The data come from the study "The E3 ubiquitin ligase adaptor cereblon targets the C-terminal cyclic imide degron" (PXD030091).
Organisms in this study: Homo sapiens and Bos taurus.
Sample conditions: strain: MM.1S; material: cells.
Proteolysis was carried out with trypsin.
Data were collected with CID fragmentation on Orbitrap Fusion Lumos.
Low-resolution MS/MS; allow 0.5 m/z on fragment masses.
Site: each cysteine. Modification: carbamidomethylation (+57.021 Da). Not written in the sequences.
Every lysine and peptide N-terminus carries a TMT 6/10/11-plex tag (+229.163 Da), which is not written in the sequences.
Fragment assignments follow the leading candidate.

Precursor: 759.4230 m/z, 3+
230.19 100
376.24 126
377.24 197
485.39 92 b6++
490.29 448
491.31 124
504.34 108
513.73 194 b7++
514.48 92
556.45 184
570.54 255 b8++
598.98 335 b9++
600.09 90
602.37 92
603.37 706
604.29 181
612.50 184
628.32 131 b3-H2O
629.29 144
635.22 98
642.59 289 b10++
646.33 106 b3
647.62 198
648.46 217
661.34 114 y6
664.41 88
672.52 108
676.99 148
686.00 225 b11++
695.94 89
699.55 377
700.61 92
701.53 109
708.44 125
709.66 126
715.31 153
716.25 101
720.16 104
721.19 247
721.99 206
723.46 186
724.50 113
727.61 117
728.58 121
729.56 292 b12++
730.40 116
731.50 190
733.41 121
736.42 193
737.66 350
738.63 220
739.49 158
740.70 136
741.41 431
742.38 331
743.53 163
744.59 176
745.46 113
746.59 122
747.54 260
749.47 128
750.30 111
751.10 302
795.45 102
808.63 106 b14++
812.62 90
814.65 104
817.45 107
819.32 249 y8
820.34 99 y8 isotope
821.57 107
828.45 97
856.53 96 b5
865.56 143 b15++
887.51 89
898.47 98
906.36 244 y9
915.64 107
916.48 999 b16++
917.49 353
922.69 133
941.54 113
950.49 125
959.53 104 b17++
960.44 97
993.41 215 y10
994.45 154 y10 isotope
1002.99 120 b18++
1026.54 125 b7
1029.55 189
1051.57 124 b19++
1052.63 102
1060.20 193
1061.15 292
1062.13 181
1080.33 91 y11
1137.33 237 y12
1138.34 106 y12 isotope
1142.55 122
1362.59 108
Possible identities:
1. IRFPILGLGSSSGTNTSSPR 0.99
Modifications: only the fixed ones
Precursor mass error: -0.7 ppm
Bonds covered: 15 of 19
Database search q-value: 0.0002
From protein: AT-rich interactive domain-containing protein 3B (ARID3B, Q8IVW6)
Location: 360-379
Taxon: Homo sapiens
Observed mass: 2275.247 Da